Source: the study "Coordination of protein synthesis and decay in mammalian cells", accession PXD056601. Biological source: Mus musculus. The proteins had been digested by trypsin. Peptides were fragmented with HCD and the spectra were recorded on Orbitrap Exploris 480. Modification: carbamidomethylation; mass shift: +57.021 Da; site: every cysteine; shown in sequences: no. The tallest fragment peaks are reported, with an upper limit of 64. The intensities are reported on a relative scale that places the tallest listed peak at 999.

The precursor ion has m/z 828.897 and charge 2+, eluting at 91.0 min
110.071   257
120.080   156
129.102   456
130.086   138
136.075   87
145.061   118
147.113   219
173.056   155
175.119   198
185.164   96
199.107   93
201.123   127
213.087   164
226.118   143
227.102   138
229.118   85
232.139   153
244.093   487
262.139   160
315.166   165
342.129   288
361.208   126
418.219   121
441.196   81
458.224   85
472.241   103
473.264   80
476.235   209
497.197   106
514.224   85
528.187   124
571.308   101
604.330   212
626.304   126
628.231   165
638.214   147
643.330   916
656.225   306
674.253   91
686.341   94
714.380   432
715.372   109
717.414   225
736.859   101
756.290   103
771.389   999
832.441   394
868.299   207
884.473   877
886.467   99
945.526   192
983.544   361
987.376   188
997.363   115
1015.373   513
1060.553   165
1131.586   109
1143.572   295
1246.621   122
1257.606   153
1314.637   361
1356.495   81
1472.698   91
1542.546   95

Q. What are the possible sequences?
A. AGDVGNCVLGAPQWGR (firm)

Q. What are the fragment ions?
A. 175.12 (y1) | 226.12 (int. PQ) | 232.14 (y2) | 244.09 (b3) | 418.22 (y3) | 497.20 (b6-NH3) | 514.22 (b6) | 626.30 (y5-NH3) | 643.33 (y5) | 674.25 (b7) | 756.29 (b8-NH3) | 771.39 (y7) | 884.47 (y8) | 983.54 (y9) | 1143.57 (y10) | 1257.61 (y11) | 1314.64 (y12)
Further peaks fit a co-eluting peptide: DGSGDSHPDFPEDADIDLKDVDK/3 at m/z 829.70, with 147.11 (y1) | 173.06 (b2) | 262.14 (y2) | 361.21 (y3) | 476.24 (y4) | 604.33 (y5) | 656.23 (b7) | 717.41 (y6) | 832.44 (y7) | 945.53 (y8) | 1015.37 (b10) | 1060.55 (y9) | 1131.59 (y10) | 1246.62 (y11) | 1356.50 (b13)